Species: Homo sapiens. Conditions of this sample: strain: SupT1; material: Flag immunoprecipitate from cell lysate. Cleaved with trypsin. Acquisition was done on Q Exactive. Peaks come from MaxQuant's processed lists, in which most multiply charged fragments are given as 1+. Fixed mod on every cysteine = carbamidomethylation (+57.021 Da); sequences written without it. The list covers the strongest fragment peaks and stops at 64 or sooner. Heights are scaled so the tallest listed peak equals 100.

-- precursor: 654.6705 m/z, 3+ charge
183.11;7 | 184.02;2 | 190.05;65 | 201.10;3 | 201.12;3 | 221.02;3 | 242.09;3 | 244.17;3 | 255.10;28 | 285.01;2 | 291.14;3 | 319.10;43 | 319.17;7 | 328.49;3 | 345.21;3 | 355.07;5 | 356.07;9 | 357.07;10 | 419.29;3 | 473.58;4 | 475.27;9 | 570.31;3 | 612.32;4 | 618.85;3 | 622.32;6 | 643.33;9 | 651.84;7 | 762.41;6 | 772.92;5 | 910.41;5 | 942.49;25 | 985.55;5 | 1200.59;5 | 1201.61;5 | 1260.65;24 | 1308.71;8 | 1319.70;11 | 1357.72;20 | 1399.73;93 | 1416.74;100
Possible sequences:
1. (+42.01)-M(+15.99)EVKPPPGRPQPDSGRR, probability 90%
Modifications: acetylation on the N-terminus and oxidation on M1 | Calculated monoisotopic mass: 1960.9901 Da | Mass error: -0.2 ppm | Intensity explained: 65% | Cleavages seen: 6 of 16 | From protein: Heterogeneous nuclear ribonucleoprotein A3 (HNRNPA3, P51991) | Protein positions: 1-17 | Organism: Homo sapiens | Neutral mass: 1960.990 Da | Order taken from the database: P6-D13, S14-R17
Peaks accounted for:
ion	m/z
y13	1416.74
y13-NH3	1399.73
b1	190.05
b2	319.10
b2-CH4SO	255.10
y12	1319.70
y4	475.27
b12-CH4SO	1308.71
y12-NH3^2+	651.84
y14^2+	772.92